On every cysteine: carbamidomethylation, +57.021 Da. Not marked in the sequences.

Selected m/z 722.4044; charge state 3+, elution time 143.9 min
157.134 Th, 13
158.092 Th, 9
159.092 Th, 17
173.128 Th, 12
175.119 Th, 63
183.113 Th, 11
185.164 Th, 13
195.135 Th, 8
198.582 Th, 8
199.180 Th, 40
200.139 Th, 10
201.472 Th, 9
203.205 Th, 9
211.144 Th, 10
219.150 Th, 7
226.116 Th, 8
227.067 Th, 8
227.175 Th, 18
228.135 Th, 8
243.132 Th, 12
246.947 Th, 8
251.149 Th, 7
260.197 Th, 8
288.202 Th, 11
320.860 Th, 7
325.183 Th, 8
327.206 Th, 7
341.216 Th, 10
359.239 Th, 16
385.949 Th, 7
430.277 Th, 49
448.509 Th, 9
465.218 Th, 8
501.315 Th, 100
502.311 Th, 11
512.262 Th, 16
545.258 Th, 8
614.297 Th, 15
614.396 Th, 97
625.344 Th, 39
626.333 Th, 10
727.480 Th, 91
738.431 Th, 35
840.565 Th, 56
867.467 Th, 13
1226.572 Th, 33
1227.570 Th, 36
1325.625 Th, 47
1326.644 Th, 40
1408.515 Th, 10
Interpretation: IHFGGLIEEDDVILLAAALR
Confidence in the match: 99%
Next best: -
Modifications: none
Molecular formula: C99H161N25O29
Monoisotopic mass: 2164.1892 Da
Precursor error: +1.0 ppm
Share of listed intensity explained: 73%
Species: Homo sapiens
Neutral mass: 2164.191 Da
Ions assigned: 501.315 y5; 614.396 y6; 727.480 y7; 175.119 y1; 840.565 y8; 430.277 y4; 1325.625 b12; 199.180 internal LI-CO; 625.344 b6; 1227.570 b11 M+1; 738.431 b7; 1226.572 b11; 227.175 internal LI; 512.262 b5; 359.239 y3; 867.467 b8; 243.132 internal IE; 288.202 y2; 341.216 internal GGLI; 158.092 y1-NH3; 228.135 internal GGL; 251.149 b2

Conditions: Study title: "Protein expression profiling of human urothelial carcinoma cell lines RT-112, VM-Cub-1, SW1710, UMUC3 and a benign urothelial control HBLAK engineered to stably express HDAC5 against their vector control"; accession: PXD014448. Taxonomy: Homo sapiens. Recorded for this sample: strain: UM-UC-3; material: cultured cells; genotype: HDAC5 overexpression (lentiviral); health: urothelial carcinoma; medium: DMEM GlutaMAX with 10% fetal calf serum. The digest was prepared with trypsin. Fragmentation was carried out by HCD, with Q Exactive as the instrument.